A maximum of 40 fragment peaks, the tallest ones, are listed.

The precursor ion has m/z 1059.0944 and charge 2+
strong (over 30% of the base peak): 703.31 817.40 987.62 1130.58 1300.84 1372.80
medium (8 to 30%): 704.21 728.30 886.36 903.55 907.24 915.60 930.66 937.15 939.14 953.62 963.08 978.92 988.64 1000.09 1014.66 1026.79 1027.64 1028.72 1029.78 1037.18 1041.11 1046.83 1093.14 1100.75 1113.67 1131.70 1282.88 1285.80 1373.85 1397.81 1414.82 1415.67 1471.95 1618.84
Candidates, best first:
1. IGNTLFVSGQIGINPETK[TMT6plex] - 99%
Elemental formula: C92[13C]4H158N23[15N]O29; Calculated mass: 2116.1731 Da; Mass error: +0.5 ppm; Explained intensity: 71%; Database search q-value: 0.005; Species: Paratrimastix pyriformis; Observed mass: 2116.174 Da; Residues whose order the peaks leave open: I1-L5, G9-Q10, P15-K18
Marked peaks: 703.31 is y4; 704.21 is y4 M+1; 728.30 is b7-NH3; 817.40 is y5; 930.66 is y6; 987.62 is y7; 988.64 is y7 M+1; 1100.75 is y8; 1113.67 is b11-NH3; 1130.58 is b11; 1131.70 is b11 M+1; 1282.88 is b13-H2O; 1285.80 is y10; 1300.84 is b13; 1372.80 is y11; 1373.85 is y11 M+1; 1397.81 is b14-NH3; 1414.82 is b14; 1415.67 is b14 M+1; 1471.95 is y12; 1618.84 is y13

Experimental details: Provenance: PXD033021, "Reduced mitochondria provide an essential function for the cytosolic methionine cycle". organism=Paratrimastix pyriformis. Sample details: material: cells; tmt channels: differential centrifugation subcellular fractions (LOPIT). Proteins were digested with trypsin. MS/MS on Orbitrap Fusion, fragmentation by CID. Fragment tolerance: 0.5 m/z.